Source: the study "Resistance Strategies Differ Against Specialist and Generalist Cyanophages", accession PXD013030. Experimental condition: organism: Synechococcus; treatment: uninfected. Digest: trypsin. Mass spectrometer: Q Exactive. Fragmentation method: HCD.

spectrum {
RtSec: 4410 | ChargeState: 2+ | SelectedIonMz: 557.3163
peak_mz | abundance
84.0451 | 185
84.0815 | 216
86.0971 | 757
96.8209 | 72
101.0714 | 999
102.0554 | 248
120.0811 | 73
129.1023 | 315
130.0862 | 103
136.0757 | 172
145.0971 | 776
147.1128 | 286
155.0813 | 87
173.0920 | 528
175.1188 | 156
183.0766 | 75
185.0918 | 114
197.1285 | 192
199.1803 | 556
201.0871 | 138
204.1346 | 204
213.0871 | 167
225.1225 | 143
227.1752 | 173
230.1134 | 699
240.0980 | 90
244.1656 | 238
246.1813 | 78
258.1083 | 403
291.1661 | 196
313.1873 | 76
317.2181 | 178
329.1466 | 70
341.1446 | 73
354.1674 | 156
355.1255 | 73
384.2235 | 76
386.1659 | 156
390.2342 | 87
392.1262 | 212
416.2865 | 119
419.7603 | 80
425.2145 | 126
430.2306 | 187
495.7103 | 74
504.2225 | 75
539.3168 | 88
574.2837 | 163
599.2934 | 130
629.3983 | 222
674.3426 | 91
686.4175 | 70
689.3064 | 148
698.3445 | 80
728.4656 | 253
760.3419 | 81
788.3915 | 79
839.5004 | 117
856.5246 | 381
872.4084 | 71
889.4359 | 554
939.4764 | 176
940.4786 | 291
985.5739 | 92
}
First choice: (cam)-AEQVNVVAVK
Probability: 0.65
Other possibilities: AE(cam)QVNVVAVK 0.15
Same sequence; the site is what is uncertain.
Observed mass: 1112.618 Da
Interpreted peaks for the first candidate: 147.1128 [y_1 +K] | 246.1813 [y_2 +V] | 317.2181 [y_3 +A] | 416.2865 [y_4 +V] | 629.3983 [y_6 +NV] | 728.4656 [y_7 +V] | 856.5246 [y_8 +Q] | 985.5739 [y_9 +E] | 258.1083 [b_2 +(cam)-AE] | 386.1659 [b_3 +Q] | 698.3445 [b_6 +VNV] | 129.1023 [y_1-H2O] | 130.0862 [y_1-NH3] | 839.5004 [y_8-NH3] | 240.0980 [b_2-H2O] | 101.0714 [a_1] | 230.1134 [a_2] | 313.1873 [int VNV] | 384.2235 [int NVVA] | 84.0451 [imm E-H2O] | 84.0815 [imm K-NH3] | 102.0554 [imm E]